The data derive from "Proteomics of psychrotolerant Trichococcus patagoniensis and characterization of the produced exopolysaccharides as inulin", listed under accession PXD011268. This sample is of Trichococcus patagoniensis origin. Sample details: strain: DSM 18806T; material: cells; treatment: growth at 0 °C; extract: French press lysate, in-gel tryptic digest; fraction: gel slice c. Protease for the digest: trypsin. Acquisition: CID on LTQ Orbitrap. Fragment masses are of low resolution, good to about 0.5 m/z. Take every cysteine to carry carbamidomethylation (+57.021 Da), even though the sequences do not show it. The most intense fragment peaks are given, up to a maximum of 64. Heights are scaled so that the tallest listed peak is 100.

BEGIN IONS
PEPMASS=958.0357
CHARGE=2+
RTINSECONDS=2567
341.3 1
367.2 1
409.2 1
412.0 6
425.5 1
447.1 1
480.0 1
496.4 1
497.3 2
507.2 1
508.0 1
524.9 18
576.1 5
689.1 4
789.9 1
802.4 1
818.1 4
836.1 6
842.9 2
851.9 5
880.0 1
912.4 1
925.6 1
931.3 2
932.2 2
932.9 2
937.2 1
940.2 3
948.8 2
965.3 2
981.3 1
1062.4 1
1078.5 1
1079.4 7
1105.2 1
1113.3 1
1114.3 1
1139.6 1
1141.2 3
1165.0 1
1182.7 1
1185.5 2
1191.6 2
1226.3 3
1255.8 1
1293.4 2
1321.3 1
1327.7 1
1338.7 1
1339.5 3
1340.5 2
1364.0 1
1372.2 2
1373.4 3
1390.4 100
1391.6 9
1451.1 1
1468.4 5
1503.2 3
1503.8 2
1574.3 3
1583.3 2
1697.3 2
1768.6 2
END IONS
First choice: IVQALPTINYLIENN(deam)AK (55%); IVQALPTINYLIEN(deam)NAK (40%)
The peaks do not settle the modification site.
Observed mass: 1914.057 Da
Peak labels for the leading candidate:
| m/z | ion |
|---|---|
| 1390.4 | y12 |
| 524.9 | b5 |
| 1391.6 | y12 M+1 |
| 1079.4 | y9 |
| 836.1 | b8 |
| 412.0 | b4 |
| 1468.4 | b13 |
| 576.1 | y5 |
| 851.9 | y15^2 |
| 818.1 | b8-H2O |
| 689.1 | y6 |
| 1226.3 | b11 |
| 1339.5 | b12 |
| 1373.4 | y12-NH3 |
| 948.8 | precursor-H2O^2 |
| 1768.6 | b16 |
| 1340.5 | b12 M+1 |